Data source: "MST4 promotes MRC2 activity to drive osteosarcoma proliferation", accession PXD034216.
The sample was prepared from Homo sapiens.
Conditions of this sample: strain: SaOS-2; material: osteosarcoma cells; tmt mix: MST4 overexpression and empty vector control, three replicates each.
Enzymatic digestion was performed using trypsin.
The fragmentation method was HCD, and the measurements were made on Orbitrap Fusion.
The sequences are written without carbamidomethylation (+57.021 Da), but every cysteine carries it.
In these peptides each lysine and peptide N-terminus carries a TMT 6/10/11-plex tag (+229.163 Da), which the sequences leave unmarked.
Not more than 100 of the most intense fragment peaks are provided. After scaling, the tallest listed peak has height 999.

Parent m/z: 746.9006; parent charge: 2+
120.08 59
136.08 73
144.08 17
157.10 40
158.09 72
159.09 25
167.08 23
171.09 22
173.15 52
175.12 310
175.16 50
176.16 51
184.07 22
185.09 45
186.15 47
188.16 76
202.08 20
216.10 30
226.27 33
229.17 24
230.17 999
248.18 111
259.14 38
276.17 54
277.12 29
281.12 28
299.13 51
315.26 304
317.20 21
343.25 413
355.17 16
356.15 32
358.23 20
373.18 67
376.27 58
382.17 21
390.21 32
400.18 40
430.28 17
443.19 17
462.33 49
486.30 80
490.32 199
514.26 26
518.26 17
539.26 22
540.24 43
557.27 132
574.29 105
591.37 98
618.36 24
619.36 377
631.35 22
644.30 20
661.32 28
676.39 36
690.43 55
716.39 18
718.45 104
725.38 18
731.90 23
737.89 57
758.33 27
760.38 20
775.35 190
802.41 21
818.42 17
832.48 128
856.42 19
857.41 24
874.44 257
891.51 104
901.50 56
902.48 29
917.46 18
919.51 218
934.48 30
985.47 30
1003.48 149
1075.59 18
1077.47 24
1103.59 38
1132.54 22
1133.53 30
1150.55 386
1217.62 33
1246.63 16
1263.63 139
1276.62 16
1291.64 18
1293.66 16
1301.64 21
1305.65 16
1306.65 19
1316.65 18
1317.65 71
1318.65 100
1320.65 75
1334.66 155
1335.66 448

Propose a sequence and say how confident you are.
1) LFEVGGSPSNTR | 99%

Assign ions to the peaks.
intact tag (230.17); b1 (343.25); y11 (1150.55); b3 (619.36); y1 (175.12); a1 (315.26); y9 (874.44); b7 (919.51); b2 (490.32); y10 (1003.48); y5-NH3 (557.27); b6 (832.48); y5 (574.29); a7 (891.51); a3 (591.37); y1-NH3 (158.09); y3-NH3 (373.18); imm(F) (120.08); prec-H2O^2 (737.89); b7-H2O (901.50); y2 (276.17); int PSN (299.13); a2 (462.33); int SP (185.09); int VG (157.10); int PSNT (400.18); y2-NH3 (259.14); b9 (1103.59); y3 (390.21); int NT (216.10); y10-H2O (985.47); int FE (277.12); y6 (661.32); int PSN-H2O (281.12); y9-NH3 (857.41); int SP-H2O (167.08); int SN-H2O (184.07); y11-H2O (1132.54); int SN (202.08); y6-NH3 (644.30); y9-H2O (856.42); a9 (1075.59)

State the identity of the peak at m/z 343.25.
The m/z 343.25 peak is b1, meaning the first residue (L), charge 1+.

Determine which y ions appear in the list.
y1, y2, y3, y5, y6, y9, y10 and y11.

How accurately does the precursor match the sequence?
A theoretical m/z of 746.9015 puts the error at -1.2 ppm.